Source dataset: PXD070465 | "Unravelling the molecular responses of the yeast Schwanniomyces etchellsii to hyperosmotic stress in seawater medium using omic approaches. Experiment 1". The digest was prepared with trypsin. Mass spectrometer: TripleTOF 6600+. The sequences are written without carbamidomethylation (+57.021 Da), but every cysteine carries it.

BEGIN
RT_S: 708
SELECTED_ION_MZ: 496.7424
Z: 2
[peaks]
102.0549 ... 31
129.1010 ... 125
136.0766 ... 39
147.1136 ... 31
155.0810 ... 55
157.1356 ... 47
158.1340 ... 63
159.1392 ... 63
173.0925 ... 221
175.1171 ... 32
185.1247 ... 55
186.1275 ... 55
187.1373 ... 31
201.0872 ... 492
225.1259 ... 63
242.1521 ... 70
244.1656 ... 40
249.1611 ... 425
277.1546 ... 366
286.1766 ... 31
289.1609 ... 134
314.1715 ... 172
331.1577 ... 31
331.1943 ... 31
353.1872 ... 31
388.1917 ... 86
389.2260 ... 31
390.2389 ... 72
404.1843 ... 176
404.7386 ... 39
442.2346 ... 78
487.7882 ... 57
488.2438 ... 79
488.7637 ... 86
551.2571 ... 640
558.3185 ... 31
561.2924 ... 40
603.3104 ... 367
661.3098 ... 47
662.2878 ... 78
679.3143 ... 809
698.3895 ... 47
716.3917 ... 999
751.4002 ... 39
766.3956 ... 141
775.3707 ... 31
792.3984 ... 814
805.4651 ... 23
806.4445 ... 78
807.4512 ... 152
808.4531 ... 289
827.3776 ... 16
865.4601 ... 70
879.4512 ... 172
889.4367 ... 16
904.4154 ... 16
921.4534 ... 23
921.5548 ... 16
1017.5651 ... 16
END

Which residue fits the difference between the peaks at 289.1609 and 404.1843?
Gap 115.0234: aspartate (D), residue mass 115.0269.

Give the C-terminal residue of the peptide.
R, arginine.

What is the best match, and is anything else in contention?
AEIQFDNR (99%)

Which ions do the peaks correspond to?
102.0549 imm(E); 173.0925 a2; 175.1171 y1; 201.0872 b2; 242.1521 int. IQ; 286.1766 a3; 289.1609 y2; 314.1715 b3; 331.1577 y5-18^2; 388.1917 y6-17^2; 404.1843 y3; 442.2346 b4; 551.2571 y4; 661.3098 y5-18; 662.2878 y5-17; 679.3143 y5; 775.3707 y6-17; 792.3984 y6; 904.4154 y7-17; 921.4534 y7

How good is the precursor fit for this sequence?
Expected m/z 496.7434; deviation -2.1 ppm.